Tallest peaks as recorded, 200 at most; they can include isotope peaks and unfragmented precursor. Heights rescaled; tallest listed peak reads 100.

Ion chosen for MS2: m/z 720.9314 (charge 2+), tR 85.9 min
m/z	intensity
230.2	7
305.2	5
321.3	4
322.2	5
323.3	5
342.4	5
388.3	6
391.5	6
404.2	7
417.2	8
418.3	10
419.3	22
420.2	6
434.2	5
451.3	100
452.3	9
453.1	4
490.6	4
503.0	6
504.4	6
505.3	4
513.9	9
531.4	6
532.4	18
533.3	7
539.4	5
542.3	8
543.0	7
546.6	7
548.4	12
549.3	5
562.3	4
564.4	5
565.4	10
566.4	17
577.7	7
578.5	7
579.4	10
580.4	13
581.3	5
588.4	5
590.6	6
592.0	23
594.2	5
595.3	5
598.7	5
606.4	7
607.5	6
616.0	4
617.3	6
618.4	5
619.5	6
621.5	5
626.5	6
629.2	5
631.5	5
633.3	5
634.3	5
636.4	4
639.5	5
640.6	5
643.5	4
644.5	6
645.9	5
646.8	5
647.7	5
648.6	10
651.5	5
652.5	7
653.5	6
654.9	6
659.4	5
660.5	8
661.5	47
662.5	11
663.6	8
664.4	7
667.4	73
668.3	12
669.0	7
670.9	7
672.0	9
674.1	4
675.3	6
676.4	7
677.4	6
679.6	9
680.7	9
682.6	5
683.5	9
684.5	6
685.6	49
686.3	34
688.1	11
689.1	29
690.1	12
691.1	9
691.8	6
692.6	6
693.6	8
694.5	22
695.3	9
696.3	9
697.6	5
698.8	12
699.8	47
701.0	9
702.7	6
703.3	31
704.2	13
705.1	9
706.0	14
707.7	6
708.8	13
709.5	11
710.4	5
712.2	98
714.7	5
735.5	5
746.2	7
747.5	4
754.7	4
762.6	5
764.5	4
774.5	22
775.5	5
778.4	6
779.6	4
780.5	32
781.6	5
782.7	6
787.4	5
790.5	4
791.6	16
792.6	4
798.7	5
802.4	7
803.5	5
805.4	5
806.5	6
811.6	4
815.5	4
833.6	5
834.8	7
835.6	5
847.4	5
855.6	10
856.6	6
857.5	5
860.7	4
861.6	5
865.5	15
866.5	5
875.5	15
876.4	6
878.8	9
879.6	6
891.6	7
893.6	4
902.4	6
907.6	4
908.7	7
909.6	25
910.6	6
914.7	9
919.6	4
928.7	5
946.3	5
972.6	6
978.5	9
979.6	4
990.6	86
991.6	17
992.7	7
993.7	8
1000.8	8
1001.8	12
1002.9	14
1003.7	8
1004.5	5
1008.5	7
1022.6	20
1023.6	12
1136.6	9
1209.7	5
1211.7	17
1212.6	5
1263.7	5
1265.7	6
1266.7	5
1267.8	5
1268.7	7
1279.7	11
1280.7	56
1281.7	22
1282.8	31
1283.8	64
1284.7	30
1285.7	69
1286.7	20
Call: [+304.2071]-NLELTDK[+304.2071]
Reliability: near certain
Molecular formula: C51[13C]14H111N11[15N]4O20; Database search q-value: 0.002; Taxon: Homo sapiens; Observed mass: 1439.848 Da
Ions assigned:
y1 451.3
precursor-H2O²⁺ 712.2
b6 990.6
y3 667.4
b3 661.5
y4 780.5
y5 909.6
b1 419.3
b4 774.5
y6 1022.6
b2 532.4
b6 iso1 991.6
y2 566.4
b5 875.5
y3 iso1 668.3
y2-H2O 548.4
y6 iso1 1023.6
b3 iso1 662.5
y1 iso1 452.3
b2 iso1 533.3
y5-H2O 891.6
b6-H2O 972.6
b5 iso1 876.4
a2 504.4
b1 iso1 420.2
y5 iso1 910.6
y4 iso1 781.6
b4 iso1 775.5

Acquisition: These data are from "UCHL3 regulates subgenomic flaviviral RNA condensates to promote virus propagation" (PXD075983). Source species: Homo sapiens. The study asks which host proteins associate with Zika virus subgenomic flaviviral RNA (sfRNA) during infection. HEK293 cells expressing a BoxB-tagged sfRNA or a control RNA motif together with the BASU biotin ligase were infected with Zika virus or mock-infected, and biotinylated proteins were captured on streptavidin and quantified by isobaric-labelled LC-MS/MS. The peptides come from proteins digested with trypsin. Spectra were acquired by CID fragmentation; the instrument was Q Exactive HF. Fragment masses are of low resolution, good to about 0.5 m/z.